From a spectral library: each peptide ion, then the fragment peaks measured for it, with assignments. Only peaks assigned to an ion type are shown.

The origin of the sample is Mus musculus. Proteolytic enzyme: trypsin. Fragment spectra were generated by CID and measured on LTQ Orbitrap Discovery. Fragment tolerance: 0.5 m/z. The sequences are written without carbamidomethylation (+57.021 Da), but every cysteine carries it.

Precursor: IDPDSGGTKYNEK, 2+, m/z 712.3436
492.4, 10 y9 2+
553.2, 2 y4
589.3, 13 y11-H2O 2+
598.5, 100 y11 2+
646.7, 3 y12-H2O 2+
656.1, 4 y12 2+
983.5, 5 y9
984.5, 3 y9 isotope
Reliability: 0.99

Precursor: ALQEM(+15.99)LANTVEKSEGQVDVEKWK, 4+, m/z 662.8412
590.4, 4 y4
626.1, 36 y16 3+
687.4, 16 y18 3+
689.4, 6 y5
736.5, 33 y19 3+
779.6, 71 y20 3+
781.3, 9 y13 2+ or b14 2+
804.5, 4 y6
822.3, 100 y21 3+
Reliability: 0.99